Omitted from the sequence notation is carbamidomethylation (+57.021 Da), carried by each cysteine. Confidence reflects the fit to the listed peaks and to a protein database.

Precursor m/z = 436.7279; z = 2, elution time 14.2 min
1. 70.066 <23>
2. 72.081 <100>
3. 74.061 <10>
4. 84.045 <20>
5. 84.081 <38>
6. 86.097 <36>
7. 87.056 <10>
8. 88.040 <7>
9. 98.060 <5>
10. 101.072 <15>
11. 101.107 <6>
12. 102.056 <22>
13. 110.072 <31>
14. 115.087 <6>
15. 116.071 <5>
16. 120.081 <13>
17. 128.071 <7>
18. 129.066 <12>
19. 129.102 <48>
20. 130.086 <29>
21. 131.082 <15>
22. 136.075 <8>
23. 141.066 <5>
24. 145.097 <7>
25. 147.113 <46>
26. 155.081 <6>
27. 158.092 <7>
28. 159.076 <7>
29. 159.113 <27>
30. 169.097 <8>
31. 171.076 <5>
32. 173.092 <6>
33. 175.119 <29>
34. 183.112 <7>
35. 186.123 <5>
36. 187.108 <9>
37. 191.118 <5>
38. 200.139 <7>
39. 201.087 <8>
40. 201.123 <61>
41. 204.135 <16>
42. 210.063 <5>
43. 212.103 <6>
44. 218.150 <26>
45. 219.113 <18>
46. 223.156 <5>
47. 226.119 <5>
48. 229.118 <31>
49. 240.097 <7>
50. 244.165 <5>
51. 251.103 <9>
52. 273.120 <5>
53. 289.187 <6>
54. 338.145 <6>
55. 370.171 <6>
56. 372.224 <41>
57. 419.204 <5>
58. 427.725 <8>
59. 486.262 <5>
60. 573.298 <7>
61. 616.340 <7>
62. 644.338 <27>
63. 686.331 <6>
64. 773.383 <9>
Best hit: VEASNPAGK
Match probability: 99%
Elemental formula: C36H61N11O14 | Calculated monoisotopic mass: 871.4399 Da | Backbone bonds with an ion: 7 of 8 | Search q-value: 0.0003 | Source protein: Kettin homolog (ketn-1, V6CLP5) | Stretches of unproven order: P6-A7
Interpreted peaks: 70.066 [immonium P]; 72.081 [immonium V]; 84.045 [immonium E-H2O]; 84.081 [immonium K-NH3]; 87.056 [immonium N]; 101.072 [int(AG-CO)]; 101.107 [immonium K]; 102.056 [immonium E]; 129.066 [int(AG)]; 129.102 [y1-H2O]; 130.086 [y1-NH3]; 131.082 [int(AS-CO)]; 141.066 [int(AS-H2O)]; 147.113 [y1]; 159.076 [int(AS)]; 169.097 [int(PA)]; 173.092 [int(EA-CO)]; 186.123 [y2-H2O]; 187.108 [y2-NH3]; 201.087 [int(EA)]; 201.123 [a2]; 204.135 [y2]; 212.103 [int(NP)]; 226.119 [int(PAG)]; 229.118 [b2]; 273.120 [int(ASN)]; 370.171 [int(ASNP)]; 372.224 [y4]; 427.725 [precursor-H2O++]; 486.262 [y5]; 573.298 [y6]; 644.338 [y7]; 773.383 [y8]

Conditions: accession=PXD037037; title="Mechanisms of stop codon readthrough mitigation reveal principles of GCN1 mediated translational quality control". The study covers Caenorhabditis elegans and Homo sapiens. Enzymatic digestion was performed using trypsin. Acquisition: HCD on Q Exactive HF.